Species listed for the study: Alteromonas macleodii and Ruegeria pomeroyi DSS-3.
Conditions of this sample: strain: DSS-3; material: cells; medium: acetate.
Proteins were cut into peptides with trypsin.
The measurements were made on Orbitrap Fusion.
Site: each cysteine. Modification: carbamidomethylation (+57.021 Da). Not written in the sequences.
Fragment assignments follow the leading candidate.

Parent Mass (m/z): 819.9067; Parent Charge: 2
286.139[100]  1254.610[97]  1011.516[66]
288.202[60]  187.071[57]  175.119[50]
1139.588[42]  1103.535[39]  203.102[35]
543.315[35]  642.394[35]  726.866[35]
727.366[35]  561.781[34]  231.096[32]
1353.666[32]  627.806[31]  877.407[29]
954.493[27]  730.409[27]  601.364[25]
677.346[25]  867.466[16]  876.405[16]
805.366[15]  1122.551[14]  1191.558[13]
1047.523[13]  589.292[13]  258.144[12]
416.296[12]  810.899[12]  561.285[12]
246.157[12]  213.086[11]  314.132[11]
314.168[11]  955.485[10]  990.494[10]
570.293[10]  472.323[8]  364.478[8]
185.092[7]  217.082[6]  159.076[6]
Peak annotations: 175.119: y1 +R, 246.157: y2 +A, 472.323: y4 +LL, 601.364: y5 +E, 730.409: y6 +E, 867.466: y7 +H, 954.493: y8 +S, 1011.516: y9 +G, 1139.588: y10 +Q, 570.293: y10^2, 1254.610: y11 +D, 627.806: y11^2, 1353.666: y12 +V, 677.346: y12^2, 726.866: y13^2 +V, 187.071: b2 +GE, 286.139: b3 +V, 1122.551: y10-NH3, 561.285: y10-H2O^2, 561.781: y10-NH3^2, 159.076: a2, 258.144: a3, 810.899: precursor-H2O^2, 314.168: internal-VVD, 727.366: y13^2 isotope
Candidate: GEVVDQGSHEELLAR, probability 99%
PTMs: none; Matched intensity: 66%; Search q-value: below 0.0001; Source protein: Efflux ABC transporter, transmembrane ATP-binding protein (SPO3030, Q5LP22); Protein positions: 591-605; Protein's organism: Ruegeria pomeroyi; Measured neutral mass: 1637.799 Da; Order not fixed by the main ion series: G1-E2
Looks chimeric with: TETDSGGLASEGEDIR [z=2] - 231.096: b2, 288.202: y2, 589.292: y5, 805.366: y7, 876.405: y8, 1103.535: y11